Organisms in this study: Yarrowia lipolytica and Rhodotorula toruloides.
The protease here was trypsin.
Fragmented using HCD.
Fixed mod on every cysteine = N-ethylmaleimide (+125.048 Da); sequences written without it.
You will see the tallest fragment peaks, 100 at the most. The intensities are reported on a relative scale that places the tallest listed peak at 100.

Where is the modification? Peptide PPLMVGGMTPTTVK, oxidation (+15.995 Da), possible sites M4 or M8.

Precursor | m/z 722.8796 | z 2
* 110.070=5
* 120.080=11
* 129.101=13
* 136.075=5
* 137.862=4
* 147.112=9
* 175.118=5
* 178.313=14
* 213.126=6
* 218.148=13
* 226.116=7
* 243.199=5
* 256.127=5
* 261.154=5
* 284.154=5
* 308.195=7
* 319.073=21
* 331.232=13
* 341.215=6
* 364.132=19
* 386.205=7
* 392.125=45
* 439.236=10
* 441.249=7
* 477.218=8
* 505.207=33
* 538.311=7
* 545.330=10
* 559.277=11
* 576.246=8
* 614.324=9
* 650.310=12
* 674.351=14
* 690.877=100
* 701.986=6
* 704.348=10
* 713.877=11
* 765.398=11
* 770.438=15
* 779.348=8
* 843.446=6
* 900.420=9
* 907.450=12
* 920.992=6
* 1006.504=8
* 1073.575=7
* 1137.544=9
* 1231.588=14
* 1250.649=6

PPLMVGGM(+15.99)TPTTVK, with M8 as the site. ion(s): b4 at 439.236, y9 at 907.450 and y10 at 1006.504 | fits: M8 | does not fit: M4.

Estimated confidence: firm
Peak annotations:
* 147.112 = y1 +K
* 545.330 = y5
* 907.450 = y9
* 1006.504 = y10 +V
* 1137.544 = y11 +M
* 1250.649 = y12 +L
* 674.351 = y13^2 +P
* 308.195 = b3 +PPL
* 439.236 = b4 +M
* 538.311 = b5 +V
* 900.420 = b9
* 129.101 = y1-H2O
* 690.877 = precursor-CH4SO^2
* 713.877 = precursor-H2O^2